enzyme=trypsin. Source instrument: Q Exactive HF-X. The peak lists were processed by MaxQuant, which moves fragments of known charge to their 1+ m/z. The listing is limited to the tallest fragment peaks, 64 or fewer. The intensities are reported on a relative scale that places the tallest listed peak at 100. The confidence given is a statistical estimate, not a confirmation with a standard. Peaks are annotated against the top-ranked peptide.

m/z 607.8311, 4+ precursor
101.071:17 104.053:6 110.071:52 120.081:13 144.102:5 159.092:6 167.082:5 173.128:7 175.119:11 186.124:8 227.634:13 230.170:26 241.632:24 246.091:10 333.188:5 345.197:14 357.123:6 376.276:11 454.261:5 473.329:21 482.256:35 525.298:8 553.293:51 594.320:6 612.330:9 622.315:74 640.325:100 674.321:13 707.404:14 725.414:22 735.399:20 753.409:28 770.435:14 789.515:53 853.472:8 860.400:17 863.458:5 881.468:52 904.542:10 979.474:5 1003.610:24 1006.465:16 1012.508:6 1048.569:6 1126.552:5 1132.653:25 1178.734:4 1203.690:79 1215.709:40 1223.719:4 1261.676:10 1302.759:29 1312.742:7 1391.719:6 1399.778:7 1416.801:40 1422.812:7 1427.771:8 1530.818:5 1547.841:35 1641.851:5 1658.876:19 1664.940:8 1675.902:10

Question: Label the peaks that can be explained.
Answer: y1 175.119, y3 333.188, y5 789.515, y6 904.542, y7 1003.610, y8 1132.653, y9 1203.690, y10 1302.759, y11 1416.801, y12 1547.841, y13 1675.902, b1 345.197, b2 482.256, b2++ 241.632, b3 553.293, b4 640.325, b5 753.409, b6 881.468, b7 1012.508, b8 1126.552, b15++ 1048.569, y11-NH3 1399.778, y12-NH3 1530.818, y13-NH3 1658.876, b4-H2O 622.315, b5-H2O 735.399, b6-H2O 863.458, a2 454.261, a3 525.298, a4 612.330, a5 725.414, a6 853.472, int(MN) 246.091, immonium Q 101.071, immonium M 104.053, immonium H 110.071, intact tag 230.170

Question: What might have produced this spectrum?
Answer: [+229.1629]-DHASIQMNVAEVDK[+229.1629]VTGR
Confidence: almost certain

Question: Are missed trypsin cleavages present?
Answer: No cut occurred after K14, so the count is 1.

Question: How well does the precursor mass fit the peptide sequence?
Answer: m/z calculated: 607.8309. Resulting error: +0.3 ppm.

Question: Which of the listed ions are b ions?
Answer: b1, b2, b3, b4, b5, b6, b7, b8 and b15.